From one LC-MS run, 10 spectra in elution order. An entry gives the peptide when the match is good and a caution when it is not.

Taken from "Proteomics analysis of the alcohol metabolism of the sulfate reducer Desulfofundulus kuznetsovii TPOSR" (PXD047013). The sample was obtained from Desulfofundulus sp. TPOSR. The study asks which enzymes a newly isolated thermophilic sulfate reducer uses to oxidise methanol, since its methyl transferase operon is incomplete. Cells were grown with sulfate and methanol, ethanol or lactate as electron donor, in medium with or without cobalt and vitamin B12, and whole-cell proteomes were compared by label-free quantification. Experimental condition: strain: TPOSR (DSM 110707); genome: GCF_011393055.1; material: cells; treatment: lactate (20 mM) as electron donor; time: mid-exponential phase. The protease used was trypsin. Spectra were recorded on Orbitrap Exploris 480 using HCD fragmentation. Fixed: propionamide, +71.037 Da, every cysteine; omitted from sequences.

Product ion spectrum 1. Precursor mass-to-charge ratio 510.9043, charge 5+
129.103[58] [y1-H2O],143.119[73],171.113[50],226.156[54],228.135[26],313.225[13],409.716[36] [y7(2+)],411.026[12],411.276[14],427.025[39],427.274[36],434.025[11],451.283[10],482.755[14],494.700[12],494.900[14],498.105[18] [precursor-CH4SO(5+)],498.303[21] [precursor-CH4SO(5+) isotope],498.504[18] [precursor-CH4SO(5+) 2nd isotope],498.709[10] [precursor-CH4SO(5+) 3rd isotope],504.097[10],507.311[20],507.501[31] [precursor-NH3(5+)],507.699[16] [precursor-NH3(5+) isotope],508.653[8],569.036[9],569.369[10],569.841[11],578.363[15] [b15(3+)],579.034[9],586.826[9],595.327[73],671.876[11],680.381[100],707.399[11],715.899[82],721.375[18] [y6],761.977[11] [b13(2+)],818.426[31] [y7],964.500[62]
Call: M[+15.9949]KIRPLGERVVVKPLPSEEKTK
Assignment confidence: 60%

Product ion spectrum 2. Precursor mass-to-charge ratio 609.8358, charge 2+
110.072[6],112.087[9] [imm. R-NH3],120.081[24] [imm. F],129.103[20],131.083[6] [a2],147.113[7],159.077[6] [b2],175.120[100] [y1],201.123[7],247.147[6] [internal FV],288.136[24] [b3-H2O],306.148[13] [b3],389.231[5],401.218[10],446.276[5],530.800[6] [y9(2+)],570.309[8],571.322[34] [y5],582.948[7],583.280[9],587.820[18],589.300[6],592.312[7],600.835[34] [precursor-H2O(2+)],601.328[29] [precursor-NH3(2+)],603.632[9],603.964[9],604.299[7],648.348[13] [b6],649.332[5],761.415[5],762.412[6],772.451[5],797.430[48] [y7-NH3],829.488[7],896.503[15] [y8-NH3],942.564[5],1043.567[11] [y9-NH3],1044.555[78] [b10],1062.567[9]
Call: GTFVSRPALDR
Assignment confidence: 90%
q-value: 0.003

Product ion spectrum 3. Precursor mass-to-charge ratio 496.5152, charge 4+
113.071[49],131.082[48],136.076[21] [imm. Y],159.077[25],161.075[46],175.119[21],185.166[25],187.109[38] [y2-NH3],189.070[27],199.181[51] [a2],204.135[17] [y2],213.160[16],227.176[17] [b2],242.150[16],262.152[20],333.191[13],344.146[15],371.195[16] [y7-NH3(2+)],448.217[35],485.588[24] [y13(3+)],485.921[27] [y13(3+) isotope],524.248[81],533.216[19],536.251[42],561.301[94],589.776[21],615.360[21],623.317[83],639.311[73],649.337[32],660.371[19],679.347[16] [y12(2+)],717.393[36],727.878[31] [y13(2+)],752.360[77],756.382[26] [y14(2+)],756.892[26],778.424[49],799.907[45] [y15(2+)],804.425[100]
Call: ILSASGPYEGHLVRPSDGK
Assignment confidence: 90%
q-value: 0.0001
Another precursor seems to contribute: AGLEVGYER (2+), giving y1 175.119, b3 242.150, y4 524.248, y5 623.317, y6 752.360

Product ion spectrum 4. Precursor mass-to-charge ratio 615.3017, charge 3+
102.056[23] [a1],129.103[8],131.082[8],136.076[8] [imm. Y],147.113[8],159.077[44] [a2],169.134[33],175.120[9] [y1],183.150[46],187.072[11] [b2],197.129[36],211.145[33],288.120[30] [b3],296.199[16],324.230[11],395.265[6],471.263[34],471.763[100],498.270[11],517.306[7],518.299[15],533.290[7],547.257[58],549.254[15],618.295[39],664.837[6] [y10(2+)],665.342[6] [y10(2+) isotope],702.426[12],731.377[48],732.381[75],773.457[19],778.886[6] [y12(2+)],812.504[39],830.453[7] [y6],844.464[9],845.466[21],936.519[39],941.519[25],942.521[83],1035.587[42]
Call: EGTPMTYAYYHQVKR
Assignment confidence: 90%
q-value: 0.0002
Another precursor seems to contribute: TGEPILAPCEK (2+), giving y1 147.113, y4 547.257, y5 618.295, y6 731.377, y7 844.464, y8 941.519

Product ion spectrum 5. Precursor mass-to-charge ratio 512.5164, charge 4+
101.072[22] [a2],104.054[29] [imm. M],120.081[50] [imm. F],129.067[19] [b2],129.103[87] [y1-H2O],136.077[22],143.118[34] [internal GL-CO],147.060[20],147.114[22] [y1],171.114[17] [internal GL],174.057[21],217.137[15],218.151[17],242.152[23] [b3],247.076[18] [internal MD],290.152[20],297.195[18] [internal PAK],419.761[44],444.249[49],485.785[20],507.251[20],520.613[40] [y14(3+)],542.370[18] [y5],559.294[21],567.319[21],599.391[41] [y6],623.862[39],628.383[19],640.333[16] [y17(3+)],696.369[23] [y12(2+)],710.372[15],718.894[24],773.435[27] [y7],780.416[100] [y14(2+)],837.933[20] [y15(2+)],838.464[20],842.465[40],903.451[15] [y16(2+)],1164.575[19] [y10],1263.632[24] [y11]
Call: AGLMDPAKVDEFCGPGLKK
Assignment confidence: 99%
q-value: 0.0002

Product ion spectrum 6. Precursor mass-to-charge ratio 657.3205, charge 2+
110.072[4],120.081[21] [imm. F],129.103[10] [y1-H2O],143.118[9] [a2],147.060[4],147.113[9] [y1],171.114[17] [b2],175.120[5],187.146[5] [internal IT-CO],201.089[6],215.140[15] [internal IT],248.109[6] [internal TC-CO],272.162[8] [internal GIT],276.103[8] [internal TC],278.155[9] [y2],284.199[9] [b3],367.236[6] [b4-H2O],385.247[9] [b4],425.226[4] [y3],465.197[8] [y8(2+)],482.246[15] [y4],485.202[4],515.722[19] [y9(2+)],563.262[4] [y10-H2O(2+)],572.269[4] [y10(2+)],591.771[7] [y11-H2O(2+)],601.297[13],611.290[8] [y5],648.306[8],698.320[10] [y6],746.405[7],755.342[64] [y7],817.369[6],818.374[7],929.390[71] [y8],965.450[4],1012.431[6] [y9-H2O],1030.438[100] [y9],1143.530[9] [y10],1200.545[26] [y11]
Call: LGITCGSEGFMK
Assignment confidence: 99%
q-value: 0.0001

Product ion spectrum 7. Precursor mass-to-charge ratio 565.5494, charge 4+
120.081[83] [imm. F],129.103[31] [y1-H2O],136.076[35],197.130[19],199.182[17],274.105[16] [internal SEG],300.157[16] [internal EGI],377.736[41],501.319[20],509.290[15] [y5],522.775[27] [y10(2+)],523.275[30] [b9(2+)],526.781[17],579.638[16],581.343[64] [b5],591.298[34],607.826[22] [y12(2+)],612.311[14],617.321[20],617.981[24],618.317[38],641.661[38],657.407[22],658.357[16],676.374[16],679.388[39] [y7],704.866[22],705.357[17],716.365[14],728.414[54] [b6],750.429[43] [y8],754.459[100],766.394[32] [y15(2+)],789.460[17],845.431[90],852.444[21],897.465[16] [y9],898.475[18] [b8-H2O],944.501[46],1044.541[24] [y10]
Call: LRPVDFTSEGIFM[+15.9949]AGLAHGPK
Assignment confidence: 90%
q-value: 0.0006

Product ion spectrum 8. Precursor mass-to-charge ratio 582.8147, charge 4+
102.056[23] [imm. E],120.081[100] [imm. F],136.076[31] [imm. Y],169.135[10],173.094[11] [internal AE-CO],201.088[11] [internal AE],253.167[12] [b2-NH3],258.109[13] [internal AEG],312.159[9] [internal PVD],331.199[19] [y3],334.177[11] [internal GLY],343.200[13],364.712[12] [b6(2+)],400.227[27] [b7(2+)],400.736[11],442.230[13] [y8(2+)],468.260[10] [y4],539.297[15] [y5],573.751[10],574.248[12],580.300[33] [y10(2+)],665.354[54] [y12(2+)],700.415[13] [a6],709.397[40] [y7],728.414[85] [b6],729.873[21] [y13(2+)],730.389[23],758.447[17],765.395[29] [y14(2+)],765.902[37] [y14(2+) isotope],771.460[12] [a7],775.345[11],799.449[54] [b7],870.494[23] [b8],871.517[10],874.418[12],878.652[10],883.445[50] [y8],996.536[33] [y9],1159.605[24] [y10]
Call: LRPVDFAAEGLYLCGLAHSPK
Assignment confidence: 99%
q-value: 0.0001

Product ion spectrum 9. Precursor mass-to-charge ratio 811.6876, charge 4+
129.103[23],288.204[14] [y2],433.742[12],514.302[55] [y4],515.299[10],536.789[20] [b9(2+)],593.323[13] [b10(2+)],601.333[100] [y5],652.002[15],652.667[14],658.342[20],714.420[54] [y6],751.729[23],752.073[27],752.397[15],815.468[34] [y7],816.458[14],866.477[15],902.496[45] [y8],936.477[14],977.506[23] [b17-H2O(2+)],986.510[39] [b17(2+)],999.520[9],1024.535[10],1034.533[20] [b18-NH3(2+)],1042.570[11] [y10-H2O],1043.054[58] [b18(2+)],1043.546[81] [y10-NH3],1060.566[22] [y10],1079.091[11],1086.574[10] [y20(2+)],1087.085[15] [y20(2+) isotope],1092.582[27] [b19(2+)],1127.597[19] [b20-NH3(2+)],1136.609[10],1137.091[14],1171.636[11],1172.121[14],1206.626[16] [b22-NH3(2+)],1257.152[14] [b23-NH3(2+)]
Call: SLKHMYAQIIDDERGITLVSASTLSPELR
Assignment confidence: 90%
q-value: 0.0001

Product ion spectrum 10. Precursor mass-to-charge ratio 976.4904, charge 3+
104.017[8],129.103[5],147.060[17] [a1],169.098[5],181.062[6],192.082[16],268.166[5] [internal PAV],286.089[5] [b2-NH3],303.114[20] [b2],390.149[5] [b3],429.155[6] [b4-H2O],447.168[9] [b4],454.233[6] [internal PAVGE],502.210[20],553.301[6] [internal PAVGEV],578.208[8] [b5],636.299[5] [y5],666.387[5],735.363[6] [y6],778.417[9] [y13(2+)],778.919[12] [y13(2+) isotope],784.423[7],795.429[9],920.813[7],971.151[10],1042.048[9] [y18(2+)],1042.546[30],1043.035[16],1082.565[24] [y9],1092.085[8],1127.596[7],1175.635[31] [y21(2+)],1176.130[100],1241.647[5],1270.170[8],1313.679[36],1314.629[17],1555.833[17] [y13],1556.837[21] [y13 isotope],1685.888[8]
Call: CQSGMPAVGEVLEPFTKPHLVSGWMR
Assignment confidence: 90%
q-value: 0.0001